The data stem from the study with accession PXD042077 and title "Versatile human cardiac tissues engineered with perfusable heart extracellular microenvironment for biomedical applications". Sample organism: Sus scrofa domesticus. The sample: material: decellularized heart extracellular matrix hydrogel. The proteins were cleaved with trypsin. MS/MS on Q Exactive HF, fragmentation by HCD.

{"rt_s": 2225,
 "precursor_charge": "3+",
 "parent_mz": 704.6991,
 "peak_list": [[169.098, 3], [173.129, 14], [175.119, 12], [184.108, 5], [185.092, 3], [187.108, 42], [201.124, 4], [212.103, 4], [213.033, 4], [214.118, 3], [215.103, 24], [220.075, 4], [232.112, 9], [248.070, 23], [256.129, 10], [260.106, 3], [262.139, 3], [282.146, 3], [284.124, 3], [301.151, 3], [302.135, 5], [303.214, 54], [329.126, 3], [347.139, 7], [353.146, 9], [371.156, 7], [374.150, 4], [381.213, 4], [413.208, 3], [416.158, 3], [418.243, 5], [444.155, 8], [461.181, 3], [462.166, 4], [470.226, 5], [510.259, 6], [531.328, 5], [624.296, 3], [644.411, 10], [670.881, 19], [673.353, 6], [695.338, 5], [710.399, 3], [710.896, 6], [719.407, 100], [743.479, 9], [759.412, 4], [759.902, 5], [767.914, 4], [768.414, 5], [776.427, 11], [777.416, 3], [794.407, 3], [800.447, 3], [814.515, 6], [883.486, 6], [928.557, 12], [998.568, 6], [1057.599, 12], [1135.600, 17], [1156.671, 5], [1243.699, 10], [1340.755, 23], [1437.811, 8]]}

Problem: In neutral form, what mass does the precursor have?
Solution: Subtract 1.00728 from the m/z and multiply the result by 3: 2111.075 Da.

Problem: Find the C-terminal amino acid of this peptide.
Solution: R, that is, arginine.

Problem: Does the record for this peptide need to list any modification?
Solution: Yes, it is modified: carbamidomethylation on C4.

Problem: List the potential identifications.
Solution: DVSC[Carbamidomethyl]VNPPSVENAVILDKR [99%]

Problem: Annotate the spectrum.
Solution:
ion	m/z
y13^2+	719.407
y2	303.214
a2	187.108
b2	215.103
y12	1340.755
internal-SC[Carbamidomethyl]	248.070
y12^2+	670.881
y9	1057.599
y1	175.119
y8	928.557
y14^2+	776.427
y11	1243.699
y5	644.411
internal-C[Carbamidomethyl]V-CO	232.112
y6	743.479
y13	1437.811
b4-H2O	444.155
internal-VSC[Carbamidomethyl]	347.139
y7	814.515
y13-NH3^2+	710.896
internal-PPSVE	510.259
y4	531.328
internal-NP-CO	184.108
b3	302.135
y14-NH3^2+ 13C	768.414
y10	1156.671
y3	418.243
internal-PPSV	381.213
internal-C[Carbamidomethyl]VN	374.150
internal-SC[Carbamidomethyl]-CO	220.075
b4	462.166
internal-NP	212.103
y14-NH3^2+	767.914
internal-SC[Carbamidomethyl]VN	461.181
internal-C[Carbamidomethyl]V	260.106
internal-PPS	282.146
internal-PPSVEN	624.296
y13-H2O^2+	710.399
internal-VSC[Carbamidomethyl]-H2O	329.126
internal-VN	214.118
b3-H2O	284.124
internal-PS	185.092

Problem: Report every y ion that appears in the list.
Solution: y1, y2, y3, y4, y5, y6, y7, y8, y9, y10, y11, y12, y13 and y14.

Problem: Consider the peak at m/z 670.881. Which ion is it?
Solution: The peak at m/z 670.881 belongs to y12^2+, i.e. the last 12 residues (PSVENAVILDKR), charge 2+.

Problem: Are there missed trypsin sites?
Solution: 1 missed, following K18.